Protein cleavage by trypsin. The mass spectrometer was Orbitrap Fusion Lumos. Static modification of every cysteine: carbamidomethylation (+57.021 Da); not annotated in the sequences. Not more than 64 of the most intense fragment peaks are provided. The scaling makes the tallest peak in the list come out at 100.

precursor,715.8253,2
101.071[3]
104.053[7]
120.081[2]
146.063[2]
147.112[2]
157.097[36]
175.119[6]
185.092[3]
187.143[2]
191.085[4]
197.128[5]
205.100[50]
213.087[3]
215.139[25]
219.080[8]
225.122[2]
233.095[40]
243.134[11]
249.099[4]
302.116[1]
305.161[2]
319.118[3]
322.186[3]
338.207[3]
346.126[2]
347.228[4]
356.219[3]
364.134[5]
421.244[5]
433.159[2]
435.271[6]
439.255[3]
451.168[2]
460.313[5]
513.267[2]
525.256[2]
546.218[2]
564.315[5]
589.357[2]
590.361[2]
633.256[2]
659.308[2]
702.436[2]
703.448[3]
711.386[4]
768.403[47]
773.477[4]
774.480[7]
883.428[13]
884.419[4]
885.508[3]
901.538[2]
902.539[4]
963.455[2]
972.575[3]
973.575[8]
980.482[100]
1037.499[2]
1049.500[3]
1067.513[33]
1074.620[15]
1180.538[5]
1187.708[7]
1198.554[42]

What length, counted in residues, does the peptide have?
Number of residues: 12.

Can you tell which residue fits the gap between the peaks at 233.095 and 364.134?
The residue mass of methionine (M) is 131.040, which matches the gap of 131.039.

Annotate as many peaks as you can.
104.053 imm(M), 120.081 imm(F), 157.097 int(SP-28), 175.119 y1, 185.092 int(SP), 191.085 int(MS-28), 205.100 a2, 213.087 int(PD), 215.139 int(EI-28), 219.080 int(MS), 225.122 int(EI-18), 233.095 b2, 243.134 int(EI), 305.161 y2-17, 322.186 y2, 346.126 b3-18, 364.134 b3, 433.159 b4-18, 435.271 y3, 451.168 b4, 525.256 y9-18^2, 546.218 int(PDGFE), 564.315 y4, 711.386 y5, 768.403 y6, 883.428 y7, 963.455 y8-17, 980.482 y8, 1049.500 y9-18, 1067.513 y9, 1180.538 y10-18, 1198.554 y10

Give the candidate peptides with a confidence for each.
- TMMSPDGFEIFR	99%

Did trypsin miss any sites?
No site was missed.